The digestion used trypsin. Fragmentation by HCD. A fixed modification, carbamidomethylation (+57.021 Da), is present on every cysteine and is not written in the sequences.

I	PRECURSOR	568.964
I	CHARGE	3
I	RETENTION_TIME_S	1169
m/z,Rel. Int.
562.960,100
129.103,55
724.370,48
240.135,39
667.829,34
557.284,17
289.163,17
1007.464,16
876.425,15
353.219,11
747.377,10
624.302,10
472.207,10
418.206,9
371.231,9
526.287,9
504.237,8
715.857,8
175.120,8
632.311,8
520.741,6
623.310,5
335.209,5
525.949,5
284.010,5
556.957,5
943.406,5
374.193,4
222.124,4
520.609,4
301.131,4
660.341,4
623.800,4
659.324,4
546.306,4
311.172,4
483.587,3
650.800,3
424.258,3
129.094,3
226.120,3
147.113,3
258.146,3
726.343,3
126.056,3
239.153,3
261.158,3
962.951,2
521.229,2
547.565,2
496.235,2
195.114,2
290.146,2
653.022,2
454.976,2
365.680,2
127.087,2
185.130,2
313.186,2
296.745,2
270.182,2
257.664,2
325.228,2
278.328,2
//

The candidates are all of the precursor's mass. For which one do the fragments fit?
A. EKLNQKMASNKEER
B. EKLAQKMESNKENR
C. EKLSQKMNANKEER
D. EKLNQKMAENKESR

Answer B: EKLAQKMESNKENR.

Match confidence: confident
Interpreted peaks: 562.960 -> parent-18^3; 724.370 -> y12^2; 240.135 -> b2-18; 667.829 -> y11^2; 289.163 -> y2; 1007.464 -> y8; 876.425 -> y7; 353.219 -> b3-18; 747.377 -> y6; 418.206 -> y3; 371.231 -> b3; 526.287 -> y13^3 13C; 504.237 -> y8^2; 715.857 -> y12-17^2; 175.120 -> y1; 632.311 -> y10^2; 623.310 -> y10-18^2; 525.949 -> y13^3; 374.193 -> y6^2; 660.341 -> y5; 623.800 -> y10-17^2; 659.324 -> y11-17^2; 546.306 -> y4; 424.258 -> b4-18; 258.146 -> b2; 365.680 -> y6-17^2; 185.130 -> internal LA; 313.186 -> internal LAQ